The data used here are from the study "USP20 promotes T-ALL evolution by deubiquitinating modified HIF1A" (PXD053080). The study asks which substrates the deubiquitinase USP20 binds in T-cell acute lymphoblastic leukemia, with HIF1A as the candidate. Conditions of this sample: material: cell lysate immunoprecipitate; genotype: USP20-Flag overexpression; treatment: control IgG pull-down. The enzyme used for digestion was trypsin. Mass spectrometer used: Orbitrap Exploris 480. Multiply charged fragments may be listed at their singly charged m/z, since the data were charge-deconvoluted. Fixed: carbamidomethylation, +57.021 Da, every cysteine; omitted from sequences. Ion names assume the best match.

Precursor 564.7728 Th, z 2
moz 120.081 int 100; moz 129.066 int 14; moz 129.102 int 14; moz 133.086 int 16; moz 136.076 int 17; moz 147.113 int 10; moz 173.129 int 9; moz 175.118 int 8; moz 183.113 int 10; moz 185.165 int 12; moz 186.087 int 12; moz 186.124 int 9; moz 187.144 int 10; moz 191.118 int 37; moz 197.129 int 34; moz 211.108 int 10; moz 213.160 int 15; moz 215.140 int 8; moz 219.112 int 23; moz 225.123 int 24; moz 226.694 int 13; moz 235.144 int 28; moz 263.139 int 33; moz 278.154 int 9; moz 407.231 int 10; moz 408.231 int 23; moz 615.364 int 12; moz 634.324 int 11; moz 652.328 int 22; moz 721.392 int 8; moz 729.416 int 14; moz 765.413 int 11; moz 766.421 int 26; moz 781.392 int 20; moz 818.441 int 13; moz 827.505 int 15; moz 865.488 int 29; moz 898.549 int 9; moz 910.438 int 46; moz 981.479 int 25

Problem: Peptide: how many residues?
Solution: The peptide has 9 residues.

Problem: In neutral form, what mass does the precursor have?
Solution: Subtract 1.00728 from the m/z and multiply the result by 2: 1127.531 Da.

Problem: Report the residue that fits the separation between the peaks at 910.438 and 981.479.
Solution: Gap 71.041: alanine (A), residue mass 71.037.

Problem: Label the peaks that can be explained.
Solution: 120.081 (F immonium); 129.102 (y1-H2O); 147.113 (y1); 191.118 (a2); 219.112 (b2); 278.154 (y2); 634.324 (y5); 781.392 (y6); 910.438 (y7); 981.479 (y8)

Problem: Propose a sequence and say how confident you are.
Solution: FAEFDQIMK
ID confidence: very strong